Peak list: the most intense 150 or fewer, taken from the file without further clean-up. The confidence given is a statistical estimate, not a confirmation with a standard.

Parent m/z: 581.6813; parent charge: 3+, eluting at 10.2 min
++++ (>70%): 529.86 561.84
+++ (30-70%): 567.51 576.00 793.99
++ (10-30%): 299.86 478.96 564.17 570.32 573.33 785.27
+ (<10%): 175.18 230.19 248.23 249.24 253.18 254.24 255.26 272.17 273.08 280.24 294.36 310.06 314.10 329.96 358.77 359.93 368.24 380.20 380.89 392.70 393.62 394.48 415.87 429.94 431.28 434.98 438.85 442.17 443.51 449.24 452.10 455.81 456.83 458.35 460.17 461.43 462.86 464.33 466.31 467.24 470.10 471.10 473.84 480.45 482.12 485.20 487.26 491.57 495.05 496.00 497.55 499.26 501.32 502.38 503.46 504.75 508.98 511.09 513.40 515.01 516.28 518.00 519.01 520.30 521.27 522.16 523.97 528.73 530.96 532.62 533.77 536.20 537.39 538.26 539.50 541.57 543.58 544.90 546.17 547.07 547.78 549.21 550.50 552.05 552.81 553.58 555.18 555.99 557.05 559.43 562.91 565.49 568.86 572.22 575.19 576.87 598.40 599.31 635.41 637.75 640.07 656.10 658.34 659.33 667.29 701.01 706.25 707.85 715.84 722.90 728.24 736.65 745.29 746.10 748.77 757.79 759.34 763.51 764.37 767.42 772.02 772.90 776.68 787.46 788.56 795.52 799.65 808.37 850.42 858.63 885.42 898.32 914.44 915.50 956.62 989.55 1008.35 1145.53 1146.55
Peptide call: [+229.1629]-K[+229.1629]AEATGEK[+42.0106]RPR (confidence 99%)
Calculated mass: 1742.0205 Da | Mass error: +0.9 ppm | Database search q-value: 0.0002 | Protein match: High mobility group protein HMGI-C (HMGA2, P52926) | Protein's organism: Homo sapiens | Measured neutral mass: 1742.022 Da
Peak annotations: 576.00 is parent-H2O³⁺ | 573.33 is b7²⁺ | 478.96 is y8²⁺ | 785.27 is b10²⁺ | 564.17 is b7-H2O²⁺ | 299.86 is y4²⁺ | 394.48 is b3²⁺ | 736.65 is b9²⁺ | 787.46 is b3 | 480.45 is b5²⁺ | 559.43 is a1 | 429.94 is b4²⁺ | 508.98 is b6²⁺ | 272.17 is y2 | 598.40 is y4 | 788.56 is b3 iso1 | 599.31 is y4 iso1

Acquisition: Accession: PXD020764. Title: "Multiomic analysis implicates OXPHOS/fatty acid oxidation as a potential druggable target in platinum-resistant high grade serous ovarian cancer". The material is from Homo sapiens. Experimental condition: material: cells; health: high grade serous ovarian cancer; extract: acetyl-lysine peptide enrichment (acetylome); multiplexed conditions: cell line pairs (platinum-sensitive and resistant), carboplatin 8 h, 24 h or vehicle, plus bridge channel. Enzyme used for proteolysis: trypsin. Instrument: Orbitrap Fusion (fragmentation by CID). Low-resolution MS/MS; allow 0.5 m/z on fragment masses.